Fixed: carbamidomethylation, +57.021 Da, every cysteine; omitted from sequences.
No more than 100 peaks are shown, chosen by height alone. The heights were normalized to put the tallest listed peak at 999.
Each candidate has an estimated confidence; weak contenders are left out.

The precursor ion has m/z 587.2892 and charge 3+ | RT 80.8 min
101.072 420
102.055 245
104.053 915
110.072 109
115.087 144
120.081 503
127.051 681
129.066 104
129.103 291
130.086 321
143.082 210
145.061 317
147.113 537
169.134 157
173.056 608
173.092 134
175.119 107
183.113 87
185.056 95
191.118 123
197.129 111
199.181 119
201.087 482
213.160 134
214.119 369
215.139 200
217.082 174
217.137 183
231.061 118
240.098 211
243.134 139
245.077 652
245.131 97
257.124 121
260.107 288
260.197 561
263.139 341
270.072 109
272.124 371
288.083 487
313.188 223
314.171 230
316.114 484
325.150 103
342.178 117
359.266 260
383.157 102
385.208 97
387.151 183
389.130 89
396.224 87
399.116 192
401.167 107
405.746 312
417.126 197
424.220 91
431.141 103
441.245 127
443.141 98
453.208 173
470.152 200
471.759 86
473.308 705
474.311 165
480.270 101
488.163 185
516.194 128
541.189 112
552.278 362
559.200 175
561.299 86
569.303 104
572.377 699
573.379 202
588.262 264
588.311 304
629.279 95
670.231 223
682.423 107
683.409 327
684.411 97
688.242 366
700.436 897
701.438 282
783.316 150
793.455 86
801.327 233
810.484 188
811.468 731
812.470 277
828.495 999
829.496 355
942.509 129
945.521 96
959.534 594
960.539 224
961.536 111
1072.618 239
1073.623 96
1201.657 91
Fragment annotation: 147.113: y1+ +K | 260.197: y2+ +L | 359.266: y3+ +V | 473.308: y4+ +N | 572.377: y5+ +V | 700.436: y6+ +Q | 828.495: y7+ +Q | 959.534: y8+ +M | 480.270: y8++ | 1072.618: y9+ +L | 1201.657: y10+ +E | 173.056: b2+ +GD | 288.083: b3+ +D | 417.126: b4+ +E | 488.163: b5+ +A | 559.200: b6+ +A | 688.242: b7+ +E | 801.327: b8+ +L | 129.103: y1-H2O+ | 130.086: y1-NH3+ | 683.409: y6-NH3+ | 811.468: y7-NH3+ | 942.509: y8-NH3+ | 471.759: y8-NH3++ | 270.072: b3-H2O+ | 399.116: b4-H2O+ | 470.152: b5-H2O+ | 541.189: b6-H2O+ | 670.231: b7-H2O+ | 783.316: b8-H2O+ | 145.061: a2+ | 389.130: a4+ | 115.087: internal AA-CO | 143.082: internal AA | 173.092: internal EA-CO | 201.087: internal EA | 213.160: internal VL | 214.119: internal VN | 215.139: internal EL-CO | 217.082: internal DE-CO | 217.137: internal LM-CO | 231.061: internal DD | 243.134: internal EL | 245.077: internal DE | 245.131: internal LM | 257.124: internal QQ | 260.107: internal MQ | 272.124: internal EAA | 313.188: internal VNV | 314.171: internal AEL | 316.114: internal DEA | 342.178: internal QVN | 385.208: internal AAEL | 387.151: internal DEAA | 401.167: internal EAAE | 431.141: internal DDEA | 441.245: internal QVNV | 101.072: imm(Q) | 102.055: imm(E) | 104.053: imm(M) | 474.311: y4+ iso1 | 573.379: y5+ iso1 | 684.411: y6-NH3+ iso1 | 701.438: y6+ iso1 | 812.470: y7-NH3+ iso1 | 829.496: y7+ iso1 | 960.539: y8+ iso1 | 961.536: y8+ iso2 | 1073.623: y9+ iso1
Top candidate: GDDEAAELMQQVNVLK
Certainty: 99%
Monoisotopic mass: 1758.8458 Da
Precursor error: -0.0 ppm
Explained intensity: 78%
Bond coverage: 14 of 15
From protein: Microtubule-associated protein RP/EB family member 1 (MAPRE1, Q15691)
Precursor neutral mass: 1758.846 Da
Residues whose order the peaks leave open: G1-D2

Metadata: Derived from Homo sapiens. Sample conditions: material: bladder tissue; method: LC-MS/MS, Q Exactive HF. Fragmentation: HCD.